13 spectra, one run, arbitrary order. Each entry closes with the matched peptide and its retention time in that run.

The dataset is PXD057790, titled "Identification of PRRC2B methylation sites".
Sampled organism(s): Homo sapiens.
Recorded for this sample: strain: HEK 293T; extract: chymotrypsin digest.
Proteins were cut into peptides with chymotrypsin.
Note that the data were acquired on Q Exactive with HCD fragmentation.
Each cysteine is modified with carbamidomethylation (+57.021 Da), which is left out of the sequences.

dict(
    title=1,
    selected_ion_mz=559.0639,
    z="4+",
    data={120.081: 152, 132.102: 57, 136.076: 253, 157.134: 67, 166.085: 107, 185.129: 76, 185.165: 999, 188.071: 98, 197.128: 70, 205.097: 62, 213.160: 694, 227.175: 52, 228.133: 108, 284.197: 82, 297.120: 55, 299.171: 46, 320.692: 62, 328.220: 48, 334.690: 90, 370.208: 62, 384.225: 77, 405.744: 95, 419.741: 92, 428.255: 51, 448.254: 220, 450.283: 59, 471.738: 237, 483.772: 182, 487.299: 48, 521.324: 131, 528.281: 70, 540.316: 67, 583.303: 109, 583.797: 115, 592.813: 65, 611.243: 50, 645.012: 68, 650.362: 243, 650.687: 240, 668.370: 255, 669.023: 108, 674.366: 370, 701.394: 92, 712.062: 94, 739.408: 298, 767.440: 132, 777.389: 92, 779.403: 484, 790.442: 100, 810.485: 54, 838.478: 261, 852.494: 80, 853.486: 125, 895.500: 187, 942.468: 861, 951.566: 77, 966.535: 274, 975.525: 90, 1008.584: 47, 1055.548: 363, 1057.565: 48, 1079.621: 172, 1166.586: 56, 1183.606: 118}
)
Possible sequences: {"VLAPTRELAVQIYEEARKF": "probable"}
Fragment matches:
120.081	F immonium
136.076	Y immonium
157.134	internal LA-CO
166.085	y1
185.129	internal LA
185.165	a2
213.160	b2
228.133	internal VQ
284.197	b3
299.171	internal AVQ
384.225	b7^2
450.283	y3
471.738	y7^2
521.324	y4
528.281	y8^2
583.303	y9-H2O^2
583.797	y9-NH3^2
650.362	y5
650.687	y16^3
668.370	internal PTRELA
674.366	y17^3
712.062	y18^3
767.440	b7
779.403	y6
942.468	y7
951.566	b9
975.525	y16^2
1055.548	y8
1166.586	y9-NH3
1183.606	y9
tR = 56.3 min

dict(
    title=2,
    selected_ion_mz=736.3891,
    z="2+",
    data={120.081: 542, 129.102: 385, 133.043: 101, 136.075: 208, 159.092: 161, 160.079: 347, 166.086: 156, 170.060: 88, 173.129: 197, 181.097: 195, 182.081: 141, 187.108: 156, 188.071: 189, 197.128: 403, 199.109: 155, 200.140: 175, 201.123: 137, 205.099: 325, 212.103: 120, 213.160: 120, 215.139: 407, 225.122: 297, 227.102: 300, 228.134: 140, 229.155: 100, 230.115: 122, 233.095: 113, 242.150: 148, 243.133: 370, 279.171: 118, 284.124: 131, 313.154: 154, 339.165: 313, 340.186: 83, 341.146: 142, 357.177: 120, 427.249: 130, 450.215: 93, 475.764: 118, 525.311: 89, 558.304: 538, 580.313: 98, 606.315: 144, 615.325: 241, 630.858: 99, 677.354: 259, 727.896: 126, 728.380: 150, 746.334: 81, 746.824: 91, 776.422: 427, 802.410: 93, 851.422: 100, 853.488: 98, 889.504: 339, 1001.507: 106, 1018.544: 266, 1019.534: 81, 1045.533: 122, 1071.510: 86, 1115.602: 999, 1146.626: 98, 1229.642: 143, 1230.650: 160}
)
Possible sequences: {"ELNPEIVARHFF": "confident"}
Fragment matches:
120.081	F immonium
166.086	y1
199.109	internal PE-CO
200.140	internal LN-CO
212.103	internal NP
213.160	internal IV
215.139	a2
225.122	b2-H2O
227.102	internal PE
228.134	internal LN
243.133	b2
313.154	y2
339.165	b3-H2O
340.186	internal PEI
341.146	internal NPE
357.177	b3
450.215	y3
558.304	y9^2
580.313	b10^2
606.315	y4
615.325	y10^2
677.354	y5
776.422	y6
889.504	y7
1001.507	y8-NH3
1018.544	y8
1115.602	y9
1229.642	y10
1230.650	y10 isotope
tR = 53.5 min

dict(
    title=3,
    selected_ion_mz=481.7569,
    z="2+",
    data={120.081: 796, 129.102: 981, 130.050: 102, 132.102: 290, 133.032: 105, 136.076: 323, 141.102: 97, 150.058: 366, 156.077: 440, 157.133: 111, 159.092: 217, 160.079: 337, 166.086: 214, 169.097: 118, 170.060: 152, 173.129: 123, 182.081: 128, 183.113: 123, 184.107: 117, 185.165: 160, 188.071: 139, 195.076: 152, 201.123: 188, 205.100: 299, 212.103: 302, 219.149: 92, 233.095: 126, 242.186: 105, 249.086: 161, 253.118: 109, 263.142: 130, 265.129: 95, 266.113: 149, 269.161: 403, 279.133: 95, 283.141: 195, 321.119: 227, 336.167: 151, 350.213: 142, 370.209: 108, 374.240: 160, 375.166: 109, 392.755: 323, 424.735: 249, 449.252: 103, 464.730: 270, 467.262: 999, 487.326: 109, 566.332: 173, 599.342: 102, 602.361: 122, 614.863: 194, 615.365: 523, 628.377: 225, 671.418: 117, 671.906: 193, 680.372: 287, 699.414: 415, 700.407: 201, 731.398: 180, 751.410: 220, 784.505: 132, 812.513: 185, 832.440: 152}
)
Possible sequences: {"NPANVPTHL": "confident"}
Fragment matches:
132.102	y1
184.107	a2
195.076	b2-NH3
212.103	b2
265.129	b3-H2O
266.113	b3-NH3
269.161	y2
283.141	b3
336.167	internal PTH
370.209	y3
424.735	y8^2
449.252	y4-H2O
467.262	y4
566.332	y5
680.372	y6
751.410	y7
tR = 31.8 min

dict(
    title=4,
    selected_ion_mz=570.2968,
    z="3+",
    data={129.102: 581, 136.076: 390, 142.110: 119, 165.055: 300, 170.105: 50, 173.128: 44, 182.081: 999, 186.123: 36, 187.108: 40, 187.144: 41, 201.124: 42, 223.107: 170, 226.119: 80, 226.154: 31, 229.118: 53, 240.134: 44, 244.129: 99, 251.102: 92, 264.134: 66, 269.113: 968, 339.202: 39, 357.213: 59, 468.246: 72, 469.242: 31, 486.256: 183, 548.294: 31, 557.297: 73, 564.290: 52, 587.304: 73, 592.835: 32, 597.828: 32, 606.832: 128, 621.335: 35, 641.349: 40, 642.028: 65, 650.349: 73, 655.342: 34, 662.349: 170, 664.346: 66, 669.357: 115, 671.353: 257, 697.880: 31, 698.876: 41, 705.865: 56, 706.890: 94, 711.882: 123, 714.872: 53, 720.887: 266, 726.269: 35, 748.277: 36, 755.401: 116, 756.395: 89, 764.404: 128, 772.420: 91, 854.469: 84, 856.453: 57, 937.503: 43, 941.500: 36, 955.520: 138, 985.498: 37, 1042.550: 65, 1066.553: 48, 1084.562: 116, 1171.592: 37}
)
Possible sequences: {"LDKETGKPKGDATVSY": "confident"}
Fragment matches:
136.076	Y immonium
170.105	b3-H2O^2
182.081	y1
186.123	internal GK
187.108	internal VS
201.124	a2
226.154	internal KP
229.118	b2
244.129	internal DK
251.102	y2-H2O
269.113	y2
339.202	b3-H2O
357.213	b3
468.246	b4-H2O
469.242	internal PKGDA
486.256	b4
564.290	p-H2O^3
587.304	b5
662.349	b13-H2O^2
671.353	b13^2
711.882	b14-H2O^2
720.887	b14^2
764.404	b15^2
772.420	b7
tR = 22.7 min

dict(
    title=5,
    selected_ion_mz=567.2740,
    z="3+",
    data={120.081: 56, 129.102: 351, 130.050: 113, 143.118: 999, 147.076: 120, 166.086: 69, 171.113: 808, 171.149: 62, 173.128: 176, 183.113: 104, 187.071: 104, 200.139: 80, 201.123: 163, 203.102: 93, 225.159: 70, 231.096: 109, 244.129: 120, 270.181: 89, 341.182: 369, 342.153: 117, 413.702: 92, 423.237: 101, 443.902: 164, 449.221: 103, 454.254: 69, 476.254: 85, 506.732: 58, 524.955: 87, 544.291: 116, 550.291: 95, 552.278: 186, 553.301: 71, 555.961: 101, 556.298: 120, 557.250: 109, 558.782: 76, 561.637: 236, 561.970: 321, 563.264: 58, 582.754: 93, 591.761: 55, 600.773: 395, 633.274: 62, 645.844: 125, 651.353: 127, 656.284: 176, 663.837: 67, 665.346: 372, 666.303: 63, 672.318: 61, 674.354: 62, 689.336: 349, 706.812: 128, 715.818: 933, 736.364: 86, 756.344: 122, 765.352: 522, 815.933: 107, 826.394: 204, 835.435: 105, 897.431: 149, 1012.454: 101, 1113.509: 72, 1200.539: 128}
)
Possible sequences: {"AVVTESTDAHHERTF": "confident"}
Fragment matches:
120.081	F immonium
143.118	a2
166.086	y1
171.113	b2
173.128	internal VT-CO
183.113	internal VT-H2O
187.071	internal DA
201.123	internal VT
203.102	internal TE-CO
231.096	internal TE
270.181	b3
413.702	y6^2
423.237	y3
449.221	y7^2
506.732	y8^2
552.278	y4
591.761	y10-H2O^2
600.773	y10^2
656.284	y11-H2O^2
689.336	y5
706.812	y12-H2O^2
715.818	y12^2
756.344	y13-H2O^2
765.352	y13^2
826.394	y6
897.431	y7
1012.454	y8
1113.509	y9
1200.539	y10
tR = 24.5 min

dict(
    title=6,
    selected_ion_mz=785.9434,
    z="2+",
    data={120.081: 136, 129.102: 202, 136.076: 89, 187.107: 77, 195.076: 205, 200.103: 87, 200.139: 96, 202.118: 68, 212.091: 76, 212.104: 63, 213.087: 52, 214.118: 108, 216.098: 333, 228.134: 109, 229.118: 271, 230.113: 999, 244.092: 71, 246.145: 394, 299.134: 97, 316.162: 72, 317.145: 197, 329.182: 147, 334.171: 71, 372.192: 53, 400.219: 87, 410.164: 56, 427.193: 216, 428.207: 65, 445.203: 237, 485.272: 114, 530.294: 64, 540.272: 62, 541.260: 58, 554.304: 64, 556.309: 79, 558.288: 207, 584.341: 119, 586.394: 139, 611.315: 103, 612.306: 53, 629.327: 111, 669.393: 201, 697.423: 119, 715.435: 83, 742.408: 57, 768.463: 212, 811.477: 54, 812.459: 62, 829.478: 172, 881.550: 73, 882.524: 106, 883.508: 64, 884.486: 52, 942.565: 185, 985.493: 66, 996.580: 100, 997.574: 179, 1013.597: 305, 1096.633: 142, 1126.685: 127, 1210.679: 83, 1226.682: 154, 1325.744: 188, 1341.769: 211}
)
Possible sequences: {"TQSQIALNEKLVNL": "confident"}
Fragment matches:
202.118	a2
212.104	b2-H2O
213.087	b2-NH3
214.118	internal VN
216.098	internal QS
228.134	y2-H2O
229.118	y2-NH3
230.113	b2
244.092	internal NE
246.145	y2
299.134	b3-H2O
317.145	b3
329.182	internal SQI
400.219	internal SQIA
427.193	b4-H2O
445.203	b4
485.272	internal LNEK
530.294	a5
540.272	b5-H2O
541.260	b5-NH3
558.288	b5
586.394	y5
611.315	b6-H2O
629.327	b6
697.423	y6-H2O
715.435	y6
742.408	b7
812.459	y7-NH3
829.478	y7
942.565	y8
985.493	b9
996.580	y9-NH3
1013.597	y9
1126.685	y10
1226.682	b11
1325.744	b12
1341.769	y12
tR = 47.3 min

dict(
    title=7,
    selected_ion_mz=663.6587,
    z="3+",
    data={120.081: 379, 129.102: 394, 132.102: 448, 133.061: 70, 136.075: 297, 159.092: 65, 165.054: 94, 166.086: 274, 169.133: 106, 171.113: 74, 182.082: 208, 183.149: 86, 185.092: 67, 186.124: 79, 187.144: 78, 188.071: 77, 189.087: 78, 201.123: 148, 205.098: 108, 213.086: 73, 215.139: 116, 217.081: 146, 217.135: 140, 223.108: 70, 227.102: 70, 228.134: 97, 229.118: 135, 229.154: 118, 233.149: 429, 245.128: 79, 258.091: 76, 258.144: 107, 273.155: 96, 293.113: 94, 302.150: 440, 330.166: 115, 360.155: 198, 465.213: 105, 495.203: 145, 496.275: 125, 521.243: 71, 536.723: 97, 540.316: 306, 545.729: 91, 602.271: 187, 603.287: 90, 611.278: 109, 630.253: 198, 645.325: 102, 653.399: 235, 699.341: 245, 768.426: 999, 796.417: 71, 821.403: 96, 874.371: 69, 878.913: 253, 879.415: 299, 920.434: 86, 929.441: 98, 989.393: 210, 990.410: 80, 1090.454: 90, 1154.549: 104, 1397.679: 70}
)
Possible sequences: {"KGSPGLLDPCEKDPFDTL": "confident"}
Fragment matches:
120.081	F immonium
132.102	y1
171.113	internal GL
185.092	internal SP
186.124	b2
189.087	internal DT-CO
201.123	internal LD-CO
213.086	internal DP
215.139	y2-H2O
217.081	internal DT
217.135	internal PF-CO
229.118	internal LD
233.149	y2
245.128	internal PF
258.091	internal PC
258.144	internal EK
273.155	b3
330.166	y3-H2O
360.155	internal DPF
496.275	internal PGLLD
540.316	b6
602.271	y10-H2O^2
611.278	y10^2
630.253	internal PCEKD
653.399	b7
699.341	b13^2
768.426	b8
821.403	b15^2
878.913	b16^2
879.415	b16^2 isotope
920.434	b17-H2O^2
929.441	b17^2
1154.549	b11
1397.679	b13
tR = 49.0 min

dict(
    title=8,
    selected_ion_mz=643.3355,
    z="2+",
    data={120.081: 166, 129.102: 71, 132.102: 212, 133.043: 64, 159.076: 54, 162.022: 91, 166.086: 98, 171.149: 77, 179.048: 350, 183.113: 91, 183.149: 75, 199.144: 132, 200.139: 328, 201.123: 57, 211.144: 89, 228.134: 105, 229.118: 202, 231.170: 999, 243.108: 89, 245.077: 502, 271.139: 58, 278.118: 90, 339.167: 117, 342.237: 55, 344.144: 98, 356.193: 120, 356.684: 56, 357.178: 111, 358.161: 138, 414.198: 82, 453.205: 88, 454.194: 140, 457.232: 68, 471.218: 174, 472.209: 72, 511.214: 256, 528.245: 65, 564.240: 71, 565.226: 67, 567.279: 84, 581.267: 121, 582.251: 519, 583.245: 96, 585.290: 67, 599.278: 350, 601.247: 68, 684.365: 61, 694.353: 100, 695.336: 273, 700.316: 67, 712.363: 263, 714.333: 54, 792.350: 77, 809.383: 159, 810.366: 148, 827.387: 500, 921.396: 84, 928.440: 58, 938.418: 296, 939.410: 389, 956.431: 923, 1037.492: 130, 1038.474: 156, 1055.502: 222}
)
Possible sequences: {"QNLDGALDEVVL": "confident"}
Fragment matches:
132.102	y1
171.149	internal VV-CO
199.144	internal VV
200.139	internal NL-CO
201.123	internal LD-CO
228.134	internal NL
229.118	internal LD
231.170	y2
243.108	b2
245.077	internal DE
339.167	b3-NH3
344.144	internal DEV
356.193	b3
357.178	internal LDGA
358.161	internal LDE
453.205	b4-H2O
454.194	b4-NH3
457.232	internal LDEV
471.218	b4
511.214	b5-NH3
528.245	b5
581.267	b6-H2O
582.251	b6-NH3
599.278	b6
684.365	a7
694.353	b7-H2O
695.336	b7-NH3
712.363	b7
809.383	b8-H2O
810.366	b8-NH3
827.387	b8
928.440	a9
938.418	b9-H2O
939.410	b9-NH3
956.431	b9
1037.492	b10-H2O
1038.474	b10-NH3
1055.502	b10
tR = 55.5 min

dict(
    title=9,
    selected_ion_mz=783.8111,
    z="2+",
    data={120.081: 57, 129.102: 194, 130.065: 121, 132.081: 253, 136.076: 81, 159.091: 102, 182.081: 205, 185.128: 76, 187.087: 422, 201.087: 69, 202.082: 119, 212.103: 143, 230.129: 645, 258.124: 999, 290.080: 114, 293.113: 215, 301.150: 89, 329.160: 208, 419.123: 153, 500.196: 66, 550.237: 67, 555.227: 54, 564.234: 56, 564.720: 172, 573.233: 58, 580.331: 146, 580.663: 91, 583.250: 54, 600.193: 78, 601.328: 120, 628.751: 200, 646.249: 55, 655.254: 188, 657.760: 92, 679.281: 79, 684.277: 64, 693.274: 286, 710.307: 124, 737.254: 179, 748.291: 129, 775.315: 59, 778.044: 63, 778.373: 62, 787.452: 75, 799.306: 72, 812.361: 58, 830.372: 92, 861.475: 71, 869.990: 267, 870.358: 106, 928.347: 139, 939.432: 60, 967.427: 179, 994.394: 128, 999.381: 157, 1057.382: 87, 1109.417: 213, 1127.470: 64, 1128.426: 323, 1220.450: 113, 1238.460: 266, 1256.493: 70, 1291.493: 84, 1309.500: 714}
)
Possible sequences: {"AWAEDKEHCEEY": "confident"}
Fragment matches:
136.076	Y immonium
159.091	W immonium
182.081	y1
201.087	internal AE
230.129	a2
258.124	b2
290.080	internal CE
293.113	y2-H2O
329.160	b3
419.123	internal CEE
555.227	b5-H2O
564.234	b9^2
573.233	b5
600.193	y4
628.751	b10^2
646.249	y10-H2O^2
655.254	y10^2
684.277	b11-H2O^2
693.274	b11^2
737.254	y5
748.291	y11^2
812.361	b7-H2O
830.372	b7
939.432	a8
967.427	b8
994.394	y7
1109.417	y8
1220.450	y9-H2O
1238.460	y9
1256.493	b10
1291.493	y10-H2O
1309.500	y10
tR = 26.8 min

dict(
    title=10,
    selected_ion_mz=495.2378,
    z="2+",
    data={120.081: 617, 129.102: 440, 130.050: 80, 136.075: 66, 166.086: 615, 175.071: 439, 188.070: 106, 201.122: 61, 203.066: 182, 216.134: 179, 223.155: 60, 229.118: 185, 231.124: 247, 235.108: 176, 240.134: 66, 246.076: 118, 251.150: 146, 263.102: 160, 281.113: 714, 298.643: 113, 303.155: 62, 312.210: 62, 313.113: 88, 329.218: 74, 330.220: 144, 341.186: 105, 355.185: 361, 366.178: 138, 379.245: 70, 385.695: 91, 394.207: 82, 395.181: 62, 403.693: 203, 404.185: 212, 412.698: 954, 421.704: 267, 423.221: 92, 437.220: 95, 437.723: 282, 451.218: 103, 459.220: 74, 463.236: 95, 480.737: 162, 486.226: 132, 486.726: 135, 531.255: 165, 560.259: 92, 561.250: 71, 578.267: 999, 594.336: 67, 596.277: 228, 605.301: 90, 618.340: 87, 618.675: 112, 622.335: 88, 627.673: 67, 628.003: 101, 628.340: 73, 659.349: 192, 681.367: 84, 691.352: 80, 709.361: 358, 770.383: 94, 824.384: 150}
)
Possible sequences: {"DSQKHIDF": "confident"}
Fragment matches:
120.081	F immonium
166.086	y1
175.071	a2
201.122	internal ID-CO
203.066	b2
223.155	internal HI-CO
229.118	internal ID
251.150	internal HI
263.102	y2-H2O
281.113	y2
298.643	b5^2
313.113	b3-H2O
355.185	b6^2
366.178	internal HID
379.245	internal KHI
385.695	y6-NH3^2
394.207	y6^2
403.693	b7-H2O^2
404.185	b7-NH3^2
412.698	b7^2
437.723	y7^2
459.220	b4
486.726	p-NH3^2
531.255	y4
578.267	b5-H2O
596.277	b5
659.349	y5
681.367	a6
691.352	b6-H2O
709.361	b6
770.383	y6-NH3
824.384	b7
tR = 27.9 min

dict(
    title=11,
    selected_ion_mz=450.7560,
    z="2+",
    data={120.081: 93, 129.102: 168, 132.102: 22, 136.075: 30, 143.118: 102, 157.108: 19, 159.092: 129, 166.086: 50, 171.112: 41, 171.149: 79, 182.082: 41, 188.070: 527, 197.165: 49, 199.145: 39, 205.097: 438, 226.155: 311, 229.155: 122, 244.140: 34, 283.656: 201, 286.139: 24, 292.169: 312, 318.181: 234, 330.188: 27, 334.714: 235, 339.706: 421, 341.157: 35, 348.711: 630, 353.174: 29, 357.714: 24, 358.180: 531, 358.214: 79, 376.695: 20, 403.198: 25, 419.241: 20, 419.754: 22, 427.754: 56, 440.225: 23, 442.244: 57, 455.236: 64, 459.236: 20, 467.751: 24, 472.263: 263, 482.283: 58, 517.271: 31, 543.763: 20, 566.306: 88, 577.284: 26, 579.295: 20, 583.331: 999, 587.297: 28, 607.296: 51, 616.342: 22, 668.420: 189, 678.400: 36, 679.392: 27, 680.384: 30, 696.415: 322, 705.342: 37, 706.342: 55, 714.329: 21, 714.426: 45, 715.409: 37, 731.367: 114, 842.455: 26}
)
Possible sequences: {"RSNPKIW": "confident"}
Fragment matches:
159.092	W immonium
205.097	y1
226.155	internal PK
244.140	b2
283.656	b5-NH3^2
292.169	b5^2
318.181	y2
330.188	a3
339.706	b6-H2O^2
341.157	b3-NH3
348.711	b6^2
358.180	b3
442.244	p-NH3^2
455.236	b4
566.306	b5-NH3
583.331	b5
668.420	a6
678.400	b6-H2O
679.392	b6-NH3
696.415	b6
tR = 28.1 min

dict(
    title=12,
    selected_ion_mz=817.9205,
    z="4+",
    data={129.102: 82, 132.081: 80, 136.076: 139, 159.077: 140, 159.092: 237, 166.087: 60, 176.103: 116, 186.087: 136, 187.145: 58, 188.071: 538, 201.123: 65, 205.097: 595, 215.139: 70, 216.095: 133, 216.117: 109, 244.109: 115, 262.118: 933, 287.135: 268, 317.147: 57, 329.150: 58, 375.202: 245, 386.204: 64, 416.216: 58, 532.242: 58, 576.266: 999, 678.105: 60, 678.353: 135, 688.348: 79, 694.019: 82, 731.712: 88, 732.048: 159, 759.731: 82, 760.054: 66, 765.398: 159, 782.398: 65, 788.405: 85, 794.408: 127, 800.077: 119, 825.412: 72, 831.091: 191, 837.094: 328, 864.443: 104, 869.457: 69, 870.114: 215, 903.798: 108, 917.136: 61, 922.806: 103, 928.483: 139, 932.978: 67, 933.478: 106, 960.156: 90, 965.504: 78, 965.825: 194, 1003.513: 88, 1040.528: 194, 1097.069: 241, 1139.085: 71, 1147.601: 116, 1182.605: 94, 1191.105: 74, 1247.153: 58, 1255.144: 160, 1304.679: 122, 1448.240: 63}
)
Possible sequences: {"ITQQGIKSQHQTKEEQSQITSQVTGQIGW": "confident"}
Fragment matches:
159.077	internal TG
159.092	W immonium
186.087	internal QG
187.145	a2
201.123	internal VT
205.097	y1
215.139	b2
244.109	y2-H2O
262.118	y2
287.135	internal TGQ
317.147	internal TSQ
375.202	y3
386.204	internal QVTG
416.216	internal TSQV
694.019	b18^3
731.712	b19^3
732.048	b19^3 isotope
765.398	b20^3
794.408	b21^3
837.094	b22^3
870.114	b23^3
903.798	b24^3
922.806	b25^3
932.978	b16^2
933.478	y25^3
965.504	b26^3
1040.528	b18^2
1097.069	b19^2
1139.085	b20-NH3^2
1147.601	b20^2
1182.605	b21-NH3^2
1191.105	b21^2
1255.144	b22^2
1304.679	b23^2
tR = 39.6 min

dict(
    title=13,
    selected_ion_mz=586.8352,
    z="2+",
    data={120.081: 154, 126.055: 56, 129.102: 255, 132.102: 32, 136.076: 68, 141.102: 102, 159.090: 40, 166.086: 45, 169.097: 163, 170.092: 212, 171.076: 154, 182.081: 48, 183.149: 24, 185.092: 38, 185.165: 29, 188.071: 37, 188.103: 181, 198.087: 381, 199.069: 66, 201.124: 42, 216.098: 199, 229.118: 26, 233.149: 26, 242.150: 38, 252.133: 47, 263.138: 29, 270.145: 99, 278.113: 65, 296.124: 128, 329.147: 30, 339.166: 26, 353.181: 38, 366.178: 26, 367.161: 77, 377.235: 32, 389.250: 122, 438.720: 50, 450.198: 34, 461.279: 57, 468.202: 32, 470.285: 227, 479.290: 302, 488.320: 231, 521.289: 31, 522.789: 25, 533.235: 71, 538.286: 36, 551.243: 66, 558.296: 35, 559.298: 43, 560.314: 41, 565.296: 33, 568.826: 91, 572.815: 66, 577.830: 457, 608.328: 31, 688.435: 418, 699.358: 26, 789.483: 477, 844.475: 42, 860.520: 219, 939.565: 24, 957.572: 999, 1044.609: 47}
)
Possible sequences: {"QSPATTVVRTL": "confident"}
Fragment matches:
132.102	y1
141.102	internal PA-CO
169.097	internal PA
185.092	internal SP
188.103	a2
198.087	b2-H2O
199.069	b2-NH3
201.124	internal TV
216.098	b2
233.149	y2
252.133	internal PAT-H2O
270.145	internal PAT
296.124	b3-NH3
366.178	b4-H2O
367.161	b4-NH3
389.250	y3
470.285	y9-H2O^2
479.290	y9^2
488.320	y4
521.289	b10^2
577.830	p-H2O^2
688.435	y6
789.483	y7
860.520	y8
939.565	y9-H2O
957.572	y9
1044.609	y10
tR = 37.0 min